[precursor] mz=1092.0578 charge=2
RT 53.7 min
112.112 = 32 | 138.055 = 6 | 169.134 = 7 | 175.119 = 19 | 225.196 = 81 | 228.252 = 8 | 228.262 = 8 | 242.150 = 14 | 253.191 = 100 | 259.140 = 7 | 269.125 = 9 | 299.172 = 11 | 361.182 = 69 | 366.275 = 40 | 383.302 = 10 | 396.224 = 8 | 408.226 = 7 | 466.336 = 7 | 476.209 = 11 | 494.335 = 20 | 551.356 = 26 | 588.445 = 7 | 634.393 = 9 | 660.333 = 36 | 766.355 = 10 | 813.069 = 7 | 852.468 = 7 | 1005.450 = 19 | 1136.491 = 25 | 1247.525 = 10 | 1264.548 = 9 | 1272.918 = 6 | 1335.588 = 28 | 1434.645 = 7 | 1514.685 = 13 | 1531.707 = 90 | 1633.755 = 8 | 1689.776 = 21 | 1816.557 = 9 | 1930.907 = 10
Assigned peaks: 112.112 = a1 | 175.119 = y1 | 225.196 = a2 | 242.150 = internal-LQ | 253.191 = b2 | 299.172 = internal-LQG | 361.182 = y3 | 366.275 = b3 | 396.224 = internal-PVAQ | 466.336 = a4 | 476.209 = y4 | 494.335 = b4 | 551.356 = b5 | 634.393 = b6-H2O | 660.333 = y6 | 766.355 = y14(2+) | 1005.450 = y9 | 1136.491 = y10 | 1247.525 = y11-NH3 | 1264.548 = y11 | 1335.588 = y12 | 1434.645 = y13 | 1514.685 = y14-NH3 | 1531.707 = y14 | 1689.776 = y16 | 1930.907 = y18
Rank 1: (+26)-ILLQGTPVAQMTEDAIDGER [0.85]
Modified residues: an acetaldehyde adduct on the N-terminus | Theoretical neutral mass: 2182.0940 Da | Precursor error: +3.2 ppm | Share of listed intensity explained: 87% | Backbone bonds with an ion: 14 of 19 | Source protein: Complement C3 (C3, Q2UVX4) | Measured neutral mass: 2182.101 Da

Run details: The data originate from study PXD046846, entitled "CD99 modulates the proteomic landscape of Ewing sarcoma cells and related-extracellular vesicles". Sample from Homo sapiens. Digestion enzyme: trypsin. Acquisition instrument: Q Exactive.